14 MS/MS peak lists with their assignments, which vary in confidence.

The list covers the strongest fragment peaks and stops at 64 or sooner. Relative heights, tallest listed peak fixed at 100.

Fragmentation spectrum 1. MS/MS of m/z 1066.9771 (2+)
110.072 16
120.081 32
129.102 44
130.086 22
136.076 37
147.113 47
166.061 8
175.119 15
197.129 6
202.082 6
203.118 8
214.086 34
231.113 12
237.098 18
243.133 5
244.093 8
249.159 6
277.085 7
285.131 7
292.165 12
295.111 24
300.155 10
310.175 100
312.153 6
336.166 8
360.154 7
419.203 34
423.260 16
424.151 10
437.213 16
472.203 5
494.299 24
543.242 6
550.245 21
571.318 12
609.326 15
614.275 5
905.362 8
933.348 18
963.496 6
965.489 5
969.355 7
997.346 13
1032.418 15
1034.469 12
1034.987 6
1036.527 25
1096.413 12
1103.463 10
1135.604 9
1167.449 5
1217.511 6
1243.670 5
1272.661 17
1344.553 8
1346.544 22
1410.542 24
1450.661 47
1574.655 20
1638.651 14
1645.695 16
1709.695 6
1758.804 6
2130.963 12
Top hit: FM[Oxidation]EC[Carbamidomethyl]FEHVANEIDAIYK as its M+1 isotope (confident)
Formula: C95H138N22O30S2
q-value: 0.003
Species: Spodoptera frugiperda
Measured neutral mass: 2131.940 Da (M+1 peak)
Identified fragments: imm H 110.072, imm F 120.081, y1-H2O 129.102, y1-NH3 130.086, imm Y 136.076, y1 147.113, b2-CH4SO 231.113, int. EI 243.133, int. NE 244.093, int. M[Oxidation]E 277.085, y2-H2O 292.165, b2 295.111, int. IDA 300.155, y2 310.175, b3-CH4SO 360.154, y3 423.260, b3 424.151, int. EHVA 437.213, int. NEID 472.203, y4 494.299, y5 609.326, b7-CH4SO 933.348, y8 965.489, a7 969.355, b7 997.346, b8-CH4SO 1032.418, prec-CH4SO++ 1034.469, prec-CH4SO++ iso1 1034.987, y9 1036.527, b8 1096.413, b9-CH4SO 1103.463, y10 1135.604, b9 1167.449, b10-CH4SO 1217.511, y11 1272.661, b11-CH4SO 1346.544, b11 1410.542, b13-CH4SO 1574.655, b13 1638.651, b14-CH4SO 1645.695, b14 1709.695

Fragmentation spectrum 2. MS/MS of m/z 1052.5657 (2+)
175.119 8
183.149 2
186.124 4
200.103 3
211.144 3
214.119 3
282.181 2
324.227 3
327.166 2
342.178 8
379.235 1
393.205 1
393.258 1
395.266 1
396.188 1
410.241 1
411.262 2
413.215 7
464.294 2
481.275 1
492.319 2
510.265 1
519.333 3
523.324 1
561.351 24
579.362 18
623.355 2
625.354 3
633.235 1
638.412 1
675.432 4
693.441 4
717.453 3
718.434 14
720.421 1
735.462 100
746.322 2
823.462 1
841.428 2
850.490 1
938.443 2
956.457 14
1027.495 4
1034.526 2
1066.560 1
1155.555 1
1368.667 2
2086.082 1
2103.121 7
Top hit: NVQAPLLSVDTDDPPPLRR as its M+1 isotope (confident)
Formula: C91H151N27O30
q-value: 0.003
Measured neutral mass: 2103.117 Da (M+1 peak)
Identified fragments: y1 175.119, int. PL-CO 183.149, a2 186.124, int. QA 200.103, int. PL 211.144, b2 214.119, int. APL 282.181, int. PLL 324.227, b3 342.178, int. APLL 395.266, b4-NH3 396.188, int. QAPL 410.241, int. PLLS 411.262, b4 413.215, int. PPLR 464.294, b5 510.265, int. PPPLR 561.351, b6 623.355, int. PLLSVD 625.354, y5 638.412, y6 735.462, b8 823.462, y7 850.490, y9 1066.560, b13 1368.667, prec 2103.121

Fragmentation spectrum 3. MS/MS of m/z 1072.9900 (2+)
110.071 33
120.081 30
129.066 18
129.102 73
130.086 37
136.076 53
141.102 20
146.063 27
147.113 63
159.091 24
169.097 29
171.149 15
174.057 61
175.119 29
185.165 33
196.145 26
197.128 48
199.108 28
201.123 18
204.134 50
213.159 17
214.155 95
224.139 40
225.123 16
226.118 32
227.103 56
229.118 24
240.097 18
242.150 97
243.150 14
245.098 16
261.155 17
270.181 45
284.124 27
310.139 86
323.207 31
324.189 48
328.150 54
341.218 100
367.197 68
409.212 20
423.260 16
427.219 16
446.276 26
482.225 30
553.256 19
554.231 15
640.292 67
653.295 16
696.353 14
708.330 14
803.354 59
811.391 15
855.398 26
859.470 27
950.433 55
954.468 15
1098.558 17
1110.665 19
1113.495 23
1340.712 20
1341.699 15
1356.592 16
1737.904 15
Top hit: QLVVEM[Oxidation]ANEYFYSADYGK as its M+2 isotope (confident)
Formula: C97H139N21O32S
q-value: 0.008
Measured neutral mass: 2143.965 Da (M+2 peak)
Identified fragments: imm F 120.081, y1-H2O 129.102, y1-NH3 130.086, imm Y 136.076, y1 147.113, int. LV-CO 185.165, int. VE-CO 201.123, y2 204.134, int. LV 213.159, a2 214.155, b2-H2O 224.139, b2-NH3 225.123, int. VE 229.118, b2 242.150, b2 iso1 243.150, b3-H2O 323.207, b3-NH3 324.189, b3 341.218, y3 367.197, b4-NH3 423.260, y4 482.225, y5 553.256, int. NEYF 554.231, y6 640.292, y7 803.354, y8 950.433, y9 1113.495, y11 1356.592

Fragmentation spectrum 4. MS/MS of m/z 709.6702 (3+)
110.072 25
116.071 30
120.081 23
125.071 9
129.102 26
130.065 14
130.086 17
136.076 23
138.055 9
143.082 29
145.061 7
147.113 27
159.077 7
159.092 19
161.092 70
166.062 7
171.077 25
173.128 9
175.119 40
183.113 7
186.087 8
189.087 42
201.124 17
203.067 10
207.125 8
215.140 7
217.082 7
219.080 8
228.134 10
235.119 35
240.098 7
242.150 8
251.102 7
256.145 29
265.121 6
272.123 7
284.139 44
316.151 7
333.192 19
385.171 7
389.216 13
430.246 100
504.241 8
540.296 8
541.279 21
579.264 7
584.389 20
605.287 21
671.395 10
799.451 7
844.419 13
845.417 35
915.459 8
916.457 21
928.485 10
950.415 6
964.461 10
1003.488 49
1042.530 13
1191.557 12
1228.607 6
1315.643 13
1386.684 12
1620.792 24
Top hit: TSTSEPHASWNEQLQPWK as its M+1 isotope (confident)
Formula: C94H136N26O31
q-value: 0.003
Species: Spodoptera frugiperda
Measured neutral mass: 2125.989 Da (M+1 peak)
Identified fragments: imm H 110.072, y1-H2O 129.102, y1-NH3 130.086, y1 147.113, int. AS 159.077, imm W 159.092, a2 161.092, b2-H2O 171.077, b2 189.087, int. PH-CO 207.125, int. SE 217.082, int. PH 235.119, int. QL 242.150, int. PW-CO 256.145, b3-H2O 272.123, int. PW 284.139, y2 333.192, y3 430.246, y4-H2O 540.296, y4-NH3 541.279, int. PHASW 579.264, y5 671.395, y6 799.451, y7 928.485, y8 1042.530, y9 1228.607, y10 1315.643, y11 1386.684, y13 1620.792

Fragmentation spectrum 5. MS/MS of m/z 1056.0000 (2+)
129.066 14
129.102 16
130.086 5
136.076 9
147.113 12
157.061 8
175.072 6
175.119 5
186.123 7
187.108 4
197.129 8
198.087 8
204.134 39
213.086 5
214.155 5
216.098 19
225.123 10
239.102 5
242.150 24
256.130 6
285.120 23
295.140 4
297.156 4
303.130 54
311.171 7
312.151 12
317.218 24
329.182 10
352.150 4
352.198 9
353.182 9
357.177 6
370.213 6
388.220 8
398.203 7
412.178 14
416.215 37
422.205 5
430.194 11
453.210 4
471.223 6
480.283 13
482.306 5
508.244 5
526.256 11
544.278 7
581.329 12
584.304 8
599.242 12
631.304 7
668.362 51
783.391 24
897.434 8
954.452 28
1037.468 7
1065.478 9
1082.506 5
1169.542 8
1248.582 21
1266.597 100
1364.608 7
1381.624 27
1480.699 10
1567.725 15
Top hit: SSQLQSVDPSQGNN[Deamidated]STYLGK (confident)
Formula: C87H139N25O36
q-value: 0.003
Measured neutral mass: 2109.985 Da
Identified fragments: y1-H2O 129.102, y1-NH3 130.086, imm Y 136.076, y1 147.113, b2-H2O 157.061, b2 175.072, y2-H2O 186.123, y2-NH3 187.108, int. SQ-H2O 198.087, y2 204.134, int. DP 213.086, int. QL-CO 214.155, int. SQ 216.098, int. QL 242.150, b3-H2O 285.120, b3 303.130, int. SQL-H2O 311.171, int. VDP 312.151, y3 317.218, int. SQL 329.182, int. STY 352.150, int. QLQ 370.213, a4 388.220, b4-H2O 398.203, b4 416.215, int. QSVD 430.194, y4 480.283, b5 544.278, y5 581.329, int. PSQGNN[Deamidated] 599.242, b6 631.304, y6 668.362, y7 783.391, y8 897.434, y9 954.452, y10-NH3 1065.478, y10 1082.506, y11 1169.542, y12-H2O 1248.582, y12 1266.597, y13-NH3 1364.608, y13 1381.624, y14 1480.699, y15 1567.725

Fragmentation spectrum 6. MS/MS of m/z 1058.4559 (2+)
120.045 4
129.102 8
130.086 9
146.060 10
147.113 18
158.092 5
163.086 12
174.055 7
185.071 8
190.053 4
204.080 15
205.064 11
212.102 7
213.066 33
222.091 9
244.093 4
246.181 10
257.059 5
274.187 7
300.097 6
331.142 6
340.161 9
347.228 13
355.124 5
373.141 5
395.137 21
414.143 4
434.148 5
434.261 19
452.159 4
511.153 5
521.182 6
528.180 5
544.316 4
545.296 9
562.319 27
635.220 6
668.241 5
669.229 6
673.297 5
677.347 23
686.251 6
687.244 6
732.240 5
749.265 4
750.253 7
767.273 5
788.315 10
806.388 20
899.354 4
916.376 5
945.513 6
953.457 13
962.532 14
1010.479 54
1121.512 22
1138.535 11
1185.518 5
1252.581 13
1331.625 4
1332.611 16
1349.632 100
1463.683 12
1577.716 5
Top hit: M[Oxidation]GW[Trp->Kynurenin]GSNNPNQGFEDQSTVK (fairly confident)
Formula: C87H130N26O34S
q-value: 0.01
Species: Spodoptera frugiperda
Measured neutral mass: 2114.897 Da
Identified fragments: y1-H2O 129.102, y1-NH3 130.086, y1 147.113, b2 205.064, int. NP 212.102, int. DQ 244.093, y2 246.181, b3-CH4SO 331.142, int. PNQ 340.161, y3 347.228, int. EDQ-H2O 355.124, int. EDQ 373.141, b3 395.137, b4-H2O 434.148, y4 434.261, b4 452.159, b5-H2O 521.182, y5-NH3 545.296, y5 562.319, b6-H2O 635.220, int. PNQGFE 673.297, y6 677.347, b7-H2O 749.265, b7-NH3 750.253, b7 767.273, y7 806.388, y8 953.457, y9 1010.479, y10-NH3 1121.512, y10 1138.535, y11 1252.581, y12-H2O 1331.625, y12-NH3 1332.611, y12 1349.632, y13 1463.683, y14 1577.716

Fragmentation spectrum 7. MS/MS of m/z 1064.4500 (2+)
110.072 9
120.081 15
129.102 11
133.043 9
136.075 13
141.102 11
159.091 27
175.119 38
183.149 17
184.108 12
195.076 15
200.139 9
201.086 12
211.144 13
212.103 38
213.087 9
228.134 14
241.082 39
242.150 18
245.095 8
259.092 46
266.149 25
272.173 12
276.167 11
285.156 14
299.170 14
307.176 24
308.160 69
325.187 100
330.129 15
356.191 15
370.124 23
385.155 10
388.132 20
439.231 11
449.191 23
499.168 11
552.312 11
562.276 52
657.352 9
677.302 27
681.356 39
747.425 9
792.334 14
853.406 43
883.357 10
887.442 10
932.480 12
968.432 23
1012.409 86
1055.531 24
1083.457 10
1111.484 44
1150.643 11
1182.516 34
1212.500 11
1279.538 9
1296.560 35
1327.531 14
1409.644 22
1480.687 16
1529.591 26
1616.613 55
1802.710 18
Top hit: NPIWSSDDEDDGDELYTR as its M+1 isotope (fairly confident)
Formula: C89H127N23O38
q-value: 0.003
Measured neutral mass: 2126.885 Da (M+1 peak)
Identified fragments: imm Y 136.075, imm W 159.091, y1 175.119, int. PI-CO 183.149, a2 184.108, b2-NH3 195.076, int. PI 211.144, b2 212.103, y2 276.167, b3-H2O 307.176, b3-NH3 308.160, b3 325.187, y3 439.231, y4 552.312, y5 681.356, y7 853.406, y8 968.432, y9 1083.457, y10 1212.500, y11 1327.531, y13 1529.591, y14 1616.613, y15 1802.710

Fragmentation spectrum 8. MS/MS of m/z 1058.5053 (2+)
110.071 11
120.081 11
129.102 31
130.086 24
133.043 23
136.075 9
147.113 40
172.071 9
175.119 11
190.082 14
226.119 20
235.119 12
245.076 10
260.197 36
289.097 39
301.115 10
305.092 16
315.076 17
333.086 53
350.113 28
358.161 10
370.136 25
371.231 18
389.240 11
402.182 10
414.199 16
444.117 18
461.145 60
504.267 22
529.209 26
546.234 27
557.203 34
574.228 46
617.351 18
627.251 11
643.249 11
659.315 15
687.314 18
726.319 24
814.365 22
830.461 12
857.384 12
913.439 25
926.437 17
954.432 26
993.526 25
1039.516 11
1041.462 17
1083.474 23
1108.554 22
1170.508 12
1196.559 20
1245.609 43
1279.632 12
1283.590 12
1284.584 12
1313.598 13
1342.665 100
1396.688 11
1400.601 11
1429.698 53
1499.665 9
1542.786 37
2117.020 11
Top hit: N[Deamidated]GC[Carbamidomethyl]QILSPHDYNVLDEIK (fairly confident)
Formula: C91H142N24O32S
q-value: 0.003
Measured neutral mass: 2114.996 Da
Identified fragments: imm H 110.071, y1-H2O 129.102, y1-NH3 130.086, imm C(cam) 133.043, imm Y 136.075, y1 147.113, int. PH 235.119, int. DE 245.076, y2 260.197, int. C[Carbamidomethyl]Q 289.097, a3 305.092, b3-H2O 315.076, b3 333.086, int. LDE 358.161, y3-H2O 371.231, y3 389.240, int. C[Carbamidomethyl]QI 402.182, b4-NH3 444.117, b4 461.145, y4 504.267, a5 546.234, b5-NH3 557.203, b5 574.228, y5 617.351, int. PHDYN 627.251, a6 659.315, b6 687.314, int. PHDYNV 726.319, y7 830.461, y8 993.526, y9 1108.554, y10 1245.609, y11 1342.665, b12 1400.601, y12 1429.698, b13 1499.665, y13 1542.786

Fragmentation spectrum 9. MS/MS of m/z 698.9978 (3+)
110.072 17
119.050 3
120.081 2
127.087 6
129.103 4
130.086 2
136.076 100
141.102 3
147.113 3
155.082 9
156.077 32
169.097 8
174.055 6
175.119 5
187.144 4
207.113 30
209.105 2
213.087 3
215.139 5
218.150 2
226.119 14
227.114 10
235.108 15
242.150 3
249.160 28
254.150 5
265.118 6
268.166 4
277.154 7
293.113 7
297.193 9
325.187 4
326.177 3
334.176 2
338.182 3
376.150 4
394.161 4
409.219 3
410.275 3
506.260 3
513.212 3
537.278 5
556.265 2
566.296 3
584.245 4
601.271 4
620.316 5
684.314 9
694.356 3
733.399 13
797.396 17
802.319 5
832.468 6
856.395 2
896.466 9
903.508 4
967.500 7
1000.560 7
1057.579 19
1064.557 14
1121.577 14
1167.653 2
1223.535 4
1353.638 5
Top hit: YAYETLLQQEHYTEVAH (fairly confident)
Formula: C95H135N23O31
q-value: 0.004
Measured neutral mass: 2093.972 Da
Identified fragments: imm H 110.072, imm Y 136.076, y1 156.077, a2 207.113, y2-H2O 209.105, y2 227.114, b2 235.108, int. YET-H2O 376.150, int. YET 394.161, y7 856.395, y10-H2O 1223.535

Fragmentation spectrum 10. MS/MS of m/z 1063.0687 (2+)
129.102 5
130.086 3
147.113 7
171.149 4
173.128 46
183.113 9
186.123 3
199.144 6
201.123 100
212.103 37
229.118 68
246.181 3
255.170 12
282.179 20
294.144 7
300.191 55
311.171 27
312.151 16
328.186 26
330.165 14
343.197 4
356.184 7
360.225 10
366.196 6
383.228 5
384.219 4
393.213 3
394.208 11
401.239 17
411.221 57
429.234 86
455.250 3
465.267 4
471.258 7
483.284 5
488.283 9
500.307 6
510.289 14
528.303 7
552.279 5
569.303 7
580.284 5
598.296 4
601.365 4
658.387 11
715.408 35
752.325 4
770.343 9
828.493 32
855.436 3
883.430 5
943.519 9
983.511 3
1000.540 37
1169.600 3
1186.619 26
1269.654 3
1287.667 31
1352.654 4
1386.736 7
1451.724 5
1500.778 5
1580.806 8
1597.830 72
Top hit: TVVEVPNVTWGDIGGLQNVK (confident)
Formula: C95H153N25O30
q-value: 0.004
Measured neutral mass: 2124.123 Da
Identified fragments: y1-H2O 129.102, y1-NH3 130.086, y1 147.113, int. VV-CO 171.149, a2 173.128, b2-H2O 183.113, int. VV 199.144, b2 201.123, int. PN 212.103, int. VE 229.118, y2 246.181, b3-H2O 282.179, b3 300.191, int. VPN 311.171, int. VVE 328.186, y3-NH3 343.197, y3 360.225, a4 401.239, b4-H2O 411.221, b4 429.234, y4-NH3 471.258, y4 488.283, a5 500.307, b5-H2O 510.289, b5 528.303, int. PNVTW 598.296, y5 601.365, y6 658.387, y7 715.408, y8 828.493, y9 943.519, y10-NH3 983.511, y10 1000.540, y11-NH3 1169.600, y11 1186.619, y12-H2O 1269.654, y12 1287.667, y13 1386.736, y14 1500.778, y15-NH3 1580.806, y15 1597.830

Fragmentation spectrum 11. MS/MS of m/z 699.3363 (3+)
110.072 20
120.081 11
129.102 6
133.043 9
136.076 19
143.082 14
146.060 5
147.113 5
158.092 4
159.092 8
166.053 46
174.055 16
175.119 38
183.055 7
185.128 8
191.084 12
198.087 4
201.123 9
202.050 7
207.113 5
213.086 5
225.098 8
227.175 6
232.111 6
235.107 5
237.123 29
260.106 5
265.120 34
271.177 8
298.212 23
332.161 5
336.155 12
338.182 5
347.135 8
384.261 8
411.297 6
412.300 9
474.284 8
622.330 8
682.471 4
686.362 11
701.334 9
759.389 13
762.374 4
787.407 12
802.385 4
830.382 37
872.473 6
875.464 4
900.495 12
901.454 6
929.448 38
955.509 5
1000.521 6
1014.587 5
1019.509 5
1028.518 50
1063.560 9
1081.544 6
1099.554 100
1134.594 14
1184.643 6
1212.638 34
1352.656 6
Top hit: C[Carbamidomethyl]LGIQDLSYSQDNEPLSR as its M+1 isotope (tentative); TYKEEGMLSKSVEEFYR (doubtful)
More than one sequence is compatible with the scan.
Measured neutral mass: 2094.987 Da (M+1 peak)
Identified fragments for the first candidate: a1 133.043, imm Y 136.076, y1-NH3 158.092, y1 175.119, y13++ 762.374, y7 830.382

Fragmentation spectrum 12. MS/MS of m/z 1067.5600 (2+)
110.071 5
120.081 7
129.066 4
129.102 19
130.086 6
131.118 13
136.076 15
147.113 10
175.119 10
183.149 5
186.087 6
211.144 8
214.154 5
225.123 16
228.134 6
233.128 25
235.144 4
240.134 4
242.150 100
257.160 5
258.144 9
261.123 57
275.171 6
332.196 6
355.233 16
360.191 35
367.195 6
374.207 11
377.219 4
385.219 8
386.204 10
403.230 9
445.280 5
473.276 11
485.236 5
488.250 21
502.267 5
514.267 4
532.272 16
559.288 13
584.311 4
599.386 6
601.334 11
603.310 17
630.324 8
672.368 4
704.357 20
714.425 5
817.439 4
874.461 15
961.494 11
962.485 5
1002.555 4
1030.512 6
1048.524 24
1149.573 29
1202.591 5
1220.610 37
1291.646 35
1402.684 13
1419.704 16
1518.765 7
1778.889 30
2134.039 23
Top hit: IQLPYVQAATSSGLTAEQQK as its M+1 isotope (confident)
Formula: C93H153N25O32
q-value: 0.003
Species: Spodoptera frugiperda
Measured neutral mass: 2133.105 Da (M+1 peak)
Identified fragments: y1-H2O 129.102, y1-NH3 130.086, imm Y 136.076, y1 147.113, int. LP-CO 183.149, int. LP 211.144, a2 214.154, b2-NH3 225.123, int. VQ 228.134, int. PY-CO 233.128, b2 242.150, y2-H2O 257.160, y2-NH3 258.144, int. PY 261.123, y2 275.171, b3 355.233, int. PYV 360.191, int. LPY 374.207, y3-H2O 385.219, y3-NH3 386.204, y3 403.230, int. LPYV 473.276, int. PYVQ 488.250, int. QLPY 502.267, y4-H2O 514.267, y4 532.272, int. PYVQA 559.288, y5 603.310, int. PYVQAA 630.324, y6 704.357, y7 817.439, y8 874.461, y9 961.494, y9 iso1 962.485, y10-H2O 1030.512, y10 1048.524, y11 1149.573, y12-H2O 1202.591, y12 1220.610, y13 1291.646, y14-NH3 1402.684, y14 1419.704, y15 1518.765, y17 1778.889

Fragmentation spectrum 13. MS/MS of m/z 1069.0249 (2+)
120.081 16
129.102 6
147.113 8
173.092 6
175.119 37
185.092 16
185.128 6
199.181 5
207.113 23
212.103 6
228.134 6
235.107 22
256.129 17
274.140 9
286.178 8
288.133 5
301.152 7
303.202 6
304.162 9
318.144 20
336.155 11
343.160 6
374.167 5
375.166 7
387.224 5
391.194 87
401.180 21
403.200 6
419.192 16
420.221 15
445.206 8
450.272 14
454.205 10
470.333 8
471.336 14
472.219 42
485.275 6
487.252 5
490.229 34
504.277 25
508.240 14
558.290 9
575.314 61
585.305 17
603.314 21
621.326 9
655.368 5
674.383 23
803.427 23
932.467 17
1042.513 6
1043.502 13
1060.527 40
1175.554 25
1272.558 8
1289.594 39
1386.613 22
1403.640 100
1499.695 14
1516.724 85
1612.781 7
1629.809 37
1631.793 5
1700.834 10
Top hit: SFTTALLNNDQEEVAISER (confident)
Formula: C90H145N25O35
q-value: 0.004
Species: Spodoptera frugiperda
Measured neutral mass: 2136.035 Da
Identified fragments: imm F 120.081, int. TA 173.092, y1 175.119, int. AL 185.128, a2 207.113, int. LN 228.134, b2 235.107, int. TTA-H2O 256.129, int. TTA 274.140, int. TAL 286.178, y2 304.162, b3-H2O 318.144, b3 336.155, y3-NH3 374.167, int. TTAL 387.224, y3 391.194, b4-H2O 419.192, y4-NH3 487.252, b5-H2O 490.229, y4 504.277, b5 508.240, y5-NH3 558.290, y5 575.314, b6-H2O 603.314, b6 621.326, y6 674.383, y7 803.427, y8 932.467, y9-H2O 1042.513, y9-NH3 1043.502, y9 1060.527, y10 1175.554, y11 1289.594, y12-NH3 1386.613, y12 1403.640, y13-NH3 1499.695, y13 1516.724, y14-NH3 1612.781, y14 1629.809, y15 1700.834

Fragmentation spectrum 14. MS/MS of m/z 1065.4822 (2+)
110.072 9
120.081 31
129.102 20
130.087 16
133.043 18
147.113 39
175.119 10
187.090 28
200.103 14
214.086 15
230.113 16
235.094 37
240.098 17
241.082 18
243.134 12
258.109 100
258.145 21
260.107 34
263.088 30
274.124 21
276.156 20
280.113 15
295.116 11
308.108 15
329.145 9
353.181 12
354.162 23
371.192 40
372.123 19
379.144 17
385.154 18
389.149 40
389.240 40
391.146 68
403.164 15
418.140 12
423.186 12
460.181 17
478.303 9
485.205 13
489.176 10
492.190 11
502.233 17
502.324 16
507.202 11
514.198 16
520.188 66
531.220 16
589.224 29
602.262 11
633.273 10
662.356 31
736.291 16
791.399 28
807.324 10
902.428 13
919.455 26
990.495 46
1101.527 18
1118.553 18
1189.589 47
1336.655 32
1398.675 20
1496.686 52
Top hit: MMQEIC[Carbamidomethyl]FAQAQEC[Carbamidomethyl]ILEK as its M+1 isotope (confident)
Formula: C89H145N23O29S4
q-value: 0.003
Measured neutral mass: 2128.950 Da (M+1 peak)
Identified fragments: imm F 120.081, y1-H2O 129.102, y1-NH3 130.087, imm C(cam) 133.043, y1 147.113, int. AQ 200.103, int. QE-CO 230.113, a2 235.094, int. QE-H2O 240.098, int. EI 243.134, int. QE 258.109, y2-H2O 258.145, int. MQ 260.107, b2 263.088, int. IC[Carbamidomethyl] 274.124, y2 276.156, int. C[Carbamidomethyl]F-CO 280.113, int. C[Carbamidomethyl]F 308.108, int. AQE 329.145, int. QEI-H2O 353.181, int. QEI 371.192, int. C[Carbamidomethyl]FA 379.144, int. EIC[Carbamidomethyl]-H2O 385.154, int. MQE 389.149, y3 389.240, b3 391.146, int. EIC[Carbamidomethyl] 403.164, int. QEC[Carbamidomethyl] 418.140, int. AQEC[Carbamidomethyl] 489.176, a4 492.190, int. MQEI 502.233, y4 502.324, int. C[Carbamidomethyl]FAQ 507.202, b4 520.188, int. QEIC[Carbamidomethyl] 531.220, b5 633.273, y5 662.356, y6 791.399, y7-NH3 902.428, y7 919.455, y8 990.495, y9-NH3 1101.527, y9 1118.553, y10 1189.589, y11 1336.655, y12 1496.686

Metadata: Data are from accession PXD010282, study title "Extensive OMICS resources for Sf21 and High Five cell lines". The study's record names Spodoptera frugiperda and Trichoplusia ni. Digested with trypsin. The software merged each recognised isotope cluster into one peak at charge 1.